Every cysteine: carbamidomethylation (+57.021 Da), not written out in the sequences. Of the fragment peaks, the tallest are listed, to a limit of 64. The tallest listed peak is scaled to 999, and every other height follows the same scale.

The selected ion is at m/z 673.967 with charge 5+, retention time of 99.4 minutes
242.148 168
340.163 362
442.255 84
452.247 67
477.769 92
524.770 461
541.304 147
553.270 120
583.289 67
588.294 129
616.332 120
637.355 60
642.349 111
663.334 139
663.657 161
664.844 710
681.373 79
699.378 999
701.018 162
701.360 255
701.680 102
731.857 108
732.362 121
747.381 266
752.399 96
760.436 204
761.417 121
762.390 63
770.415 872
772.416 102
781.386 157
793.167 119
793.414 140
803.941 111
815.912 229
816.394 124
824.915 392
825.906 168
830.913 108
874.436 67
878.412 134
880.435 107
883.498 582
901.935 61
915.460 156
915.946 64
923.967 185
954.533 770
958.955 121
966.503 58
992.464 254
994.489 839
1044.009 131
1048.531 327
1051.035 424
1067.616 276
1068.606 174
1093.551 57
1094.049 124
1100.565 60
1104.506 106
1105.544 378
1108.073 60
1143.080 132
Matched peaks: 541.304 [y5]; 642.349 [y6 +T]; 699.378 [y7 +G]; 770.415 [y8 +A]; 883.498 [y9 +L]; 442.255 [y9(2+)]; 954.533 [y10 +A]; 477.769 [y10(2+)]; 1067.616 [y11 +L]; 760.436 [y16(2+)]; 803.941 [y17(2+) +S]; 923.967 [b18(2+)]; 616.332 [b18(3+)]; 1093.551 [b22(2+)]; 681.373 [y7-H2O]; 752.399 [y8-H2O]; 915.460 [b18-NH3(2+)]; 242.148 [LAG internal]; 340.163 [PGGQ internal]; 1094.049 [b22(2+)+i]
Top candidate: VVASIDDEGKPIHALDVSPGGQLLALAGTGTHVK
ID confidence: probable
Formula: C148H245N41O48; Calculated monoisotopic mass: 3364.7991 Da; Intensity explained: 41%; Cleavages seen: 10 of 33; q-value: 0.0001; From protein: Uncharacterized protein (NEMVEDRAFT_v1g238560, A7RIL3); Organism: Nematostella vectensis; Neutral mass: 3364.799 Da

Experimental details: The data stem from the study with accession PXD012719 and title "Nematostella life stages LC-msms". Biological source: Nematostella vectensis. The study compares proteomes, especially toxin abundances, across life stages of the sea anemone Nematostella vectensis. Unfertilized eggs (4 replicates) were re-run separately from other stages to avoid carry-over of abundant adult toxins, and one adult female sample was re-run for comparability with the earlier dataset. Digestion: trypsin. Note that the data were acquired on Q Exactive with HCD fragmentation.